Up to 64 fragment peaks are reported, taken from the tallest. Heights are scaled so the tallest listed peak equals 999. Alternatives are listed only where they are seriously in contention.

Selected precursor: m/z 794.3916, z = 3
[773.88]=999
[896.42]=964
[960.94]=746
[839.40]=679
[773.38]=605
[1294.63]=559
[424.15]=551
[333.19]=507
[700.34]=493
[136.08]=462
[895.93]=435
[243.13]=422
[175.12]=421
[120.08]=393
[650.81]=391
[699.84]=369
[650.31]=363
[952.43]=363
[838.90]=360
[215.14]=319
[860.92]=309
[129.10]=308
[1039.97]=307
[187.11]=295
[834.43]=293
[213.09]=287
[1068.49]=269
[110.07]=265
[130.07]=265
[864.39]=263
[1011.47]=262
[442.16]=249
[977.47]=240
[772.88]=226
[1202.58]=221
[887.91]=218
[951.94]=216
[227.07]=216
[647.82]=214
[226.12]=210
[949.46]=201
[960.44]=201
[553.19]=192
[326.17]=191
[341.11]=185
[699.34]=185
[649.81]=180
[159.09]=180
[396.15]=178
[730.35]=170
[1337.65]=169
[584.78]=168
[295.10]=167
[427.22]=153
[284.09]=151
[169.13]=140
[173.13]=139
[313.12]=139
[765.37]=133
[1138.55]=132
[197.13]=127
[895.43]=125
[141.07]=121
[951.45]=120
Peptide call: LEMSSLPDLTPTFN[+0.9840]KLC[+57.0215]GNSR (90%)
PTMs: deamidation on N14 and carbamidomethylation on C17 | Mass error: +5.3 ppm | Intensity explained: 16% | Protein match: Laminin subunit beta-3 (LAMB3, Q13751) | Taxon: Homo sapiens | Stretches of unproven order: L1-E2, M3-L6, P7-T10, P11-F13, K15-S20
Peak assignments:
m/z 1294.63: y11
m/z 243.13: b2
m/z 175.12: y1
m/z 120.08: imm(F)
m/z 215.14: a2
m/z 860.92: y15(2+)
m/z 834.43: y7
m/z 647.82: y11(2+)
m/z 949.46: y8

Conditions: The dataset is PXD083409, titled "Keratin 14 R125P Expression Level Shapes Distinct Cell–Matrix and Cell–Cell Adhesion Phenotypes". The sample derives from Homo sapiens. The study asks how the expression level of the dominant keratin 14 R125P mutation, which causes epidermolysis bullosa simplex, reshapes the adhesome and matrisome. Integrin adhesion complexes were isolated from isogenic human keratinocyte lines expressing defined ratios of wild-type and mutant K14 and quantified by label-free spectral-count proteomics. Recorded for this sample: material: integrin adhesion complexes from keratinocytes; time: 72 h culture; extract: DTBP-crosslinked integrin adhesion complex isolation, in-gel trypsin digestion. Proteins were cut into peptides with trypsin. Run on Q Exactive HF.